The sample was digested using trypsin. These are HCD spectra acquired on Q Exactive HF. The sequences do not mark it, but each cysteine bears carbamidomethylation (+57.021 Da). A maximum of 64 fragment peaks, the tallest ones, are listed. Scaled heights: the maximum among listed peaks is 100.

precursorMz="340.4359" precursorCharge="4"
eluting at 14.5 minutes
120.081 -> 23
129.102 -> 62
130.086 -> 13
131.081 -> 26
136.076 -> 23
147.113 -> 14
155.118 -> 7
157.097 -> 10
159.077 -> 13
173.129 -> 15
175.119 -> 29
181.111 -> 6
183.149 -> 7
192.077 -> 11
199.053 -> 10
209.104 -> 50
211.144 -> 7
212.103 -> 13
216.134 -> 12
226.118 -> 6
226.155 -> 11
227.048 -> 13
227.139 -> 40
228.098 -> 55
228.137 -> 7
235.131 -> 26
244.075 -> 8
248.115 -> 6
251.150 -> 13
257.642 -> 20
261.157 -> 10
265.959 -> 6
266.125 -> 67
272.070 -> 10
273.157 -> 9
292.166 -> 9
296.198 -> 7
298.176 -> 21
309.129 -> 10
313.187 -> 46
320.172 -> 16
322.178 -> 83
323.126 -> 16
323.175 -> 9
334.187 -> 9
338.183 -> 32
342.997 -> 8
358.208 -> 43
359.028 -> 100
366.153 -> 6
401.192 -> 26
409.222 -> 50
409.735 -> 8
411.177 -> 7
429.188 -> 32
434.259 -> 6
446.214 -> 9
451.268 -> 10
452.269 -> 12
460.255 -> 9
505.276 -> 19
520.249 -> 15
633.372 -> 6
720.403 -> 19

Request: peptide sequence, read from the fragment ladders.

Precursor at m/z 340.4359 and 4+, hence neutral mass 1357.714 Da.

y ions read from the C-terminal end; the starting point is water plus a proton (19.018):
y1 147.113: +128.095 = K
y2 261.157: +114.044 = N
y3 358.208: +97.051 = P
y4 505.276: +147.068 = F
y5 633.372: +128.096 = K
y6 720.403: +87.031 = S
Delta mass, final y ion to intact peptide (MH+): 638.32 = an unassigned stretch

b series read N-terminus first; origin at a proton (1.007):
b2 209.104: +208.097 = a gap that fits A + H (order open)
b3 266.125: +57.021 = G
b4 429.188: +163.063 = Y

The complement of y 720.403 lies 210.14 from b 429.188: a gap that fits L/I + P (order open)

These steps get as far as <gap 208.097>GY<gap 210.14>SKFPNK, leaving the gaps open.

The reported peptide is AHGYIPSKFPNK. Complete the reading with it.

- AH: calculated 208.096, observed 208.097
- IP: calculated 210.137, observed 210.14
Its calculated mass is 1357.714 Da, and the precursor gives 1357.714.

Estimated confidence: 99%
What each peak is:
* 120.081 = imm F
* 129.102 = y1-H2O
* 130.086 = y1-NH3
* 131.081 = y2++
* 136.076 = imm Y
* 147.113 = y1
* 181.111 = a2
* 209.104 = b2
* 248.115 = b3-H2O
* 261.157 = y2
* 266.125 = b3
* 273.157 = y7+++
* 298.176 = internal IPS
* 313.187 = internal PSK
* 358.208 = y3
* 401.192 = a4
* 411.177 = b4-H2O
* 429.188 = b4
* 460.255 = internal PSKF
* 505.276 = y4
* 633.372 = y5
* 720.403 = y6